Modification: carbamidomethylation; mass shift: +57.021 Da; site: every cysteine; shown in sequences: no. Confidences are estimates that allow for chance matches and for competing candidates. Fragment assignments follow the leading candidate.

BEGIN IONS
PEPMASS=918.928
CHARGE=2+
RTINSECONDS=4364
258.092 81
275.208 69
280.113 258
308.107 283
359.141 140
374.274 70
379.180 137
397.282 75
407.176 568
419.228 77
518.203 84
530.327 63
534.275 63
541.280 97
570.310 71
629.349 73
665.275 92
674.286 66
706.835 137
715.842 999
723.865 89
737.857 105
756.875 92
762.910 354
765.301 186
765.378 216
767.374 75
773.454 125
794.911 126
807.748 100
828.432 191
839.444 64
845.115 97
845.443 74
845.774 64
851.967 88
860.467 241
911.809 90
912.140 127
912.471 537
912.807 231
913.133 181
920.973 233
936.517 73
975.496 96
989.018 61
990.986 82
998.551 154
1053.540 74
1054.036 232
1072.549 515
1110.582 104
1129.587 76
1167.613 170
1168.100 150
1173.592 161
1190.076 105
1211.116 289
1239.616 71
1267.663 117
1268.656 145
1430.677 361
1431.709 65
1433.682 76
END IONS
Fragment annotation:
y12++: 715.842
b3: 407.176
y9: 1072.549
y12: 1430.677
b2: 308.107
a2: 280.113
y7: 860.467
y13++: 765.378
b6: 765.301
y10: 1173.592
int(PCT): 359.141
a3: 379.180
y12-H2O++: 706.835
y8: 975.496
int(PC): 258.092
y4: 530.327
Call: CFVPCTPN(deam)GCIELIR
Probability correct: 0.99
Molecular formula: C78H125N21O24S3 | Theoretical neutral mass: 1835.8368 Da | Bonds covered: 7 of 14 | Precursor neutral mass: 1835.841 Da | Order not shown by the fragments: C1-F2, P4-C5, G9-I11, E12-R15

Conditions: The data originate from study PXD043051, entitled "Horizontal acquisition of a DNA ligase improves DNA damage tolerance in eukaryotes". The analysed material came from Adineta vaga. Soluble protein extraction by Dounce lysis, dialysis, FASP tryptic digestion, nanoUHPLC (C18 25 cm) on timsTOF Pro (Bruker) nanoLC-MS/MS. Conditions of this sample: material: whole animal soluble protein extract. Cleaved with trypsin. Run on timsTOF Pro.